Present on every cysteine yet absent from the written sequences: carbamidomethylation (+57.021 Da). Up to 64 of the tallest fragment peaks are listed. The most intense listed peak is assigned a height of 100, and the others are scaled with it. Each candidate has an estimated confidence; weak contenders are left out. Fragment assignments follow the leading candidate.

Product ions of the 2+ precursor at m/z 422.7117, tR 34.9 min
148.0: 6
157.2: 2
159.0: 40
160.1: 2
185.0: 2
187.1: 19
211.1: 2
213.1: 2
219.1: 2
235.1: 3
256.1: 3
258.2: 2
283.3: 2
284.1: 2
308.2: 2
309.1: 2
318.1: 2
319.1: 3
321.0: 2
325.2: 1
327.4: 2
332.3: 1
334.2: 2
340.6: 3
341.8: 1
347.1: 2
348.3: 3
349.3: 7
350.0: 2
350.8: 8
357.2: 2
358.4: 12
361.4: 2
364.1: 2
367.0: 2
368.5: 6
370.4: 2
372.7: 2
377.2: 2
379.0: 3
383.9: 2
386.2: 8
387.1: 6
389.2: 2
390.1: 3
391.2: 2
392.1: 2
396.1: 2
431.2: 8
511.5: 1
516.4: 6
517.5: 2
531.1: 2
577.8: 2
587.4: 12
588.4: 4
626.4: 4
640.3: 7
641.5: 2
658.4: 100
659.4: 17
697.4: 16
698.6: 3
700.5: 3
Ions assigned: 658.4: y6, 159.0: a2, 187.1: b2, 659.4: y6+i, 697.4: b7, 587.4: y5, 431.2: y4, 640.3: y6-H2O, 148.0: y1, 588.4: y5+i, 626.4: b6, 698.6: b7+i, 641.5: y6-H2O+i
Ranking: {"SVARPDAE": "very strong, 99%"}
Modifications: none | Chemical formula: C34H57N11O14 | Monoisotopic mass: 843.4086 Da | Matched intensity: 62% | Backbone bonds with an ion: 5 of 7 | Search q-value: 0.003 | Source protein: Putative acyl carrier protein, mitochondrial (SPAC4H3.09, Q10217) | Species: Schizosaccharomyces pombe | Peptide ends: one end was not made by the enzyme | Stretches of unproven order: S1-V2, P5-D6

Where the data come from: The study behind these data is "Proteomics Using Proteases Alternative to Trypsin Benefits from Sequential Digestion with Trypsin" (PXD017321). Origin (species): Schizosaccharomyces pombe OY26. Experimental condition: strain: oy26; material: whole cell lysate; extract: in-gel digest with GluC. Cleavage enzyme: Glu-C. Instrument: LTQ Orbitrap Elite, CID. Fragments were measured at unit resolution, so match them within 0.5 m/z.